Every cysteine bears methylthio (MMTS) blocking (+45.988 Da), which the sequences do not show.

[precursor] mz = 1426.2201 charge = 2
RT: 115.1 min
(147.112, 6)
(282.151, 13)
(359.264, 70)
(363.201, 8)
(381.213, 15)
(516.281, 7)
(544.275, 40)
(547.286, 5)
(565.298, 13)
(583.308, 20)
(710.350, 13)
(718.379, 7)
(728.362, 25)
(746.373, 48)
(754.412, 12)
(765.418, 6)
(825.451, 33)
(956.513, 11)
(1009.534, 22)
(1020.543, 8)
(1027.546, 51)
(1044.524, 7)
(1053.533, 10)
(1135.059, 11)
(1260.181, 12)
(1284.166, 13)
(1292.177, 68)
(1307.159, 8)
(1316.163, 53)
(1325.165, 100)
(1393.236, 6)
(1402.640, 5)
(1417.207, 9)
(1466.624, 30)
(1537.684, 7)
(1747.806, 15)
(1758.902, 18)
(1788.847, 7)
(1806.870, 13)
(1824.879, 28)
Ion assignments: 147.112: y1, 359.264: y3, 1009.534: y9, 583.308: b6, 746.373: b7, 956.513: b9, 1027.546: b10, 565.298: b6-18, 728.362: b7-18, 718.379: a7, 381.213: int PPSV, 544.275: int PPSVY
Interpretation: TTPPSVYPLAPGSAAQTNSMVTLGCLVK picked at isotope +2
Assignment confidence: high
Lower-ranked matches: none
Modified residues: only the fixed ones; Intensity explained: 38%; Cleavages seen: 7 of 27; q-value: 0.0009

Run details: The digest was prepared with trypsin. MS used: LTQ Orbitrap Elite.